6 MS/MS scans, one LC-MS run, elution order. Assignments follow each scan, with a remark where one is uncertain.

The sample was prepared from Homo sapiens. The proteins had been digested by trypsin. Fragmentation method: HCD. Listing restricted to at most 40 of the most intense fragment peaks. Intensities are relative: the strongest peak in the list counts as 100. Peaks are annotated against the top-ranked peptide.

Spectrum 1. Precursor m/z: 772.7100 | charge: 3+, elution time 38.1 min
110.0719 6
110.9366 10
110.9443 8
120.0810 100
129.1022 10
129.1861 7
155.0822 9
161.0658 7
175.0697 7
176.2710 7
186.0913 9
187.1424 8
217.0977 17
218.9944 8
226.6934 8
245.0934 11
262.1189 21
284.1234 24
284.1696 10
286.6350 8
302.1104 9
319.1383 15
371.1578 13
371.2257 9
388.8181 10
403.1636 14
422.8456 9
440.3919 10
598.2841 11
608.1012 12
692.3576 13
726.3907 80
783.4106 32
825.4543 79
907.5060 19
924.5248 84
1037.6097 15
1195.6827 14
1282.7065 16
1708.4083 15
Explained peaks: 284.1696 y2 +HK; 726.3907 y6; 825.4543 y7 +V; 924.5248 y8 +V; 1037.6097 y9 +I; 1195.6827 y11 +GT; 1282.7065 y12 +S; 783.4106 y15++ +PGE; 262.1189 b2 +FN; 319.1383 b3 +G; 129.1022 y1-H2O; 907.5060 y8-NH3; 245.0934 b2-NH3; 302.1104 b3-NH3; 155.0822 internal-PG; 284.1234 internal-PGE; 371.1578 internal-Q[Deamidated]SPG; 371.2257 internal-GTIV; 110.0719 H immonium; 120.0810 F immonium
Candidate peptides:
1. FNGESQ[Deamidated]SPGESGTIVVTLNNHK, probability 70%
2. FNGESQSPGESGTIVVTLNNHK as its M+1 isotope, probability 15%
Deamidation and a 13C precursor both add about 1 Da.

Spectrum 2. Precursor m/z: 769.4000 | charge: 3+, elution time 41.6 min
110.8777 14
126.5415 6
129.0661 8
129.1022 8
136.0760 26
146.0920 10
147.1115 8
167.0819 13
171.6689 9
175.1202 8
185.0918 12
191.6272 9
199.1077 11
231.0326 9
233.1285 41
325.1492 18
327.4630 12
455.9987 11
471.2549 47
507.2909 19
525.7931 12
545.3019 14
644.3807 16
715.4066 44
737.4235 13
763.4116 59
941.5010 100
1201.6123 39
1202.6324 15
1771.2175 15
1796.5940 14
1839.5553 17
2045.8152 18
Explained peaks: 175.1202 y1 +R; 545.3019 y4 +ELQ; 644.3807 y5 +V; 715.4066 y6 +A; 941.5010 y8 +PE; 471.2549 y8++; 1201.6123 y10 +PY; 763.4116 b7; 1202.6324 b12; 167.0819 internal-PS-H2O; 185.0918 internal-PS; 507.2909 internal-PPLAQ; 136.0760 Y immonium
Candidate peptides:
1. QQPPLAQPSASPYPEAVELQR, probability 90%

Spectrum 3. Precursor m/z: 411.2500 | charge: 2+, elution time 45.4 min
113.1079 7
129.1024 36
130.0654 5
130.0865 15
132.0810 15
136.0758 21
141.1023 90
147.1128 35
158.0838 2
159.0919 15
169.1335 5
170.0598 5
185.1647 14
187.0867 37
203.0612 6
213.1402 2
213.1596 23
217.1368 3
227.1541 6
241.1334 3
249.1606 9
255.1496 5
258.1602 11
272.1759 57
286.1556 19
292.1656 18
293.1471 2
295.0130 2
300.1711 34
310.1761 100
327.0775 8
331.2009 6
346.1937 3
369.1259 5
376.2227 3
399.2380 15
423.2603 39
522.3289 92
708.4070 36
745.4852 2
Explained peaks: 147.1128 y1 +K; 310.1761 y2 +Y; 423.2603 y3 +L; 522.3289 y4 +V; 708.4070 y5 +W; 300.1711 b2 +LW; 399.2380 b3 +V; 129.1024 y1-H2O; 130.0865 y1-NH3; 292.1656 y2-H2O; 293.1471 y2-NH3; 346.1937 y5-NH3++; 272.1759 a2; 185.1647 internal-VL-CO; 213.1596 internal-VL; 258.1602 internal-WV-CO; 286.1556 internal-WV; 376.2227 internal-VLY; 136.0758 Y immonium; 159.0919 W immonium
Candidate peptides:
1. LWVLYK, probability 99%

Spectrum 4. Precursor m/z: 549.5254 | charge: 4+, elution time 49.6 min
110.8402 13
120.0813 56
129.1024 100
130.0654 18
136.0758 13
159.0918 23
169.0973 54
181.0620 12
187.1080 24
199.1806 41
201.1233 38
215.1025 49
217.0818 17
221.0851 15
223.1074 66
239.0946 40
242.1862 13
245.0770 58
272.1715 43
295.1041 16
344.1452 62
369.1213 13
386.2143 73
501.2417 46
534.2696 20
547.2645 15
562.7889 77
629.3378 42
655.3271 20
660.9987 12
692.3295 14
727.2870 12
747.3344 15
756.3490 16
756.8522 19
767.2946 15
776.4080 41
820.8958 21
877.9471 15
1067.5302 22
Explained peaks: 272.1715 y2 +PR; 386.2143 y3 +N; 501.2417 y4 +D; 629.3378 y5 +K; 776.4080 y6 +F; 1067.5302 y9 +GSF; 534.2696 y9++; 756.3490 y12++ +EWE; 547.2645 y13+++ +K; 660.9987 y16+++ +EVI; 215.1025 b2 +VD; 344.1452 b3 +E; 187.1080 a2; 217.0818 internal-DE-CO; 242.1862 internal-IK; 245.0770 internal-DE; 120.0813 F immonium; 159.0918 W immonium; 756.8522 y12++ isotope
Candidate peptides:
1. VDEVIKEWEGSFFKDNPR, probability 99%

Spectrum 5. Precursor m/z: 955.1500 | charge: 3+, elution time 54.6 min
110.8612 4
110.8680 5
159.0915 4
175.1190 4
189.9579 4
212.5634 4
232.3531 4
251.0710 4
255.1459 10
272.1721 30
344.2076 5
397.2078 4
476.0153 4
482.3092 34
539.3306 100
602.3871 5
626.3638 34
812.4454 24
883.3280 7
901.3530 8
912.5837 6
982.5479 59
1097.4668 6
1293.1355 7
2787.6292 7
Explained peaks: 175.1190 y1 +R; 272.1721 y2 +P; 482.3092 y4 +PL; 539.3306 y5 +G; 626.3638 y6 +S; 812.4454 y7 +W; 982.5479 y9 +GL; 901.3530 b10; 1097.4668 b12 +PV; 255.1459 y2-NH3; 397.2078 internal-EPVA; 159.0915 W immonium
Candidate peptides:
1. ASSDGPAGEEPVAGQEALTLGLWSGPLPR as its M+1 isotope, probability 90%

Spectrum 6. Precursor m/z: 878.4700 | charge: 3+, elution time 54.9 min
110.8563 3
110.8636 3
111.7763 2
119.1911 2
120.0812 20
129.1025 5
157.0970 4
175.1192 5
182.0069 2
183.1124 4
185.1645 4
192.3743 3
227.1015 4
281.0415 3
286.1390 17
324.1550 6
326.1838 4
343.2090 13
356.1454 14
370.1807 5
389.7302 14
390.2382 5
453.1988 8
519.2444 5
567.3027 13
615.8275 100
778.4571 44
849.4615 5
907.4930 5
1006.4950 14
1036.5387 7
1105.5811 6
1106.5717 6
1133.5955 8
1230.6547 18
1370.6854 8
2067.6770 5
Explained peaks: 175.1192 y1 +R; 343.2090 y3 +PA; 778.4571 y7; 389.7302 y7++; 907.4930 y8 +E; 1036.5387 y9 +E; 1133.5955 y10 +P; 567.3027 y10++; 1230.6547 y11 +P; 615.8275 y11++; 326.1838 y3-NH3; 185.1645 a2; 227.1015 internal-PE; 324.1550 internal-PPE; 356.1454 internal-PEE; 453.1988 internal-PPEE; 120.0812 F immonium
Candidate peptides:
1. LVAGSTDQLLSAFVPPEEPPLQPAR as its M+1 isotope, probability 85%